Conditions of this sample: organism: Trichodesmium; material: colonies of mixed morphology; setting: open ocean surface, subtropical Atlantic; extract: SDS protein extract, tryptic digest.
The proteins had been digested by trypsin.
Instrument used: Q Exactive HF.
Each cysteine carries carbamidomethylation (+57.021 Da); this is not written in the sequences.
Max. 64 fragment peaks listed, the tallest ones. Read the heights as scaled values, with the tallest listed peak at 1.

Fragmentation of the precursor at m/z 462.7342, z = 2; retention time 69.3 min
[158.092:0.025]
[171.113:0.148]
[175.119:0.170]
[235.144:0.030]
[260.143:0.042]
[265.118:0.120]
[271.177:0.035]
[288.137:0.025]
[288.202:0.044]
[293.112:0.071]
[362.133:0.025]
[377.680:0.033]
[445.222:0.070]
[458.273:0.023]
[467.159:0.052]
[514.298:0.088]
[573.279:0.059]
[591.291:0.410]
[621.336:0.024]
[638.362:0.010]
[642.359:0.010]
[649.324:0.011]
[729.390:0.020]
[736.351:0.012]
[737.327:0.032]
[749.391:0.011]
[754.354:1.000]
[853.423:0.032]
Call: AVYE[+14.0157]CLR, 90%
Modified residues: methylation on E4 | Chemical formula: C40H65N11O12S | Error: +0.4 ppm | Share of listed intensity explained: 77% | Bond coverage: 5 of 6 | Precursor neutral mass: 923.454 Da
Fragment matches: {"158.092": "y1-NH3", "171.113": "b2", "175.119": "y1", "271.177": "y2-NH3", "288.202": "y2", "377.680": "y5 2+", "467.159": "int(YE[+14.0157]C)", "573.279": "y4-H2O", "591.291": "y4", "737.327": "y5-NH3", "754.354": "y5", "853.423": "y6"}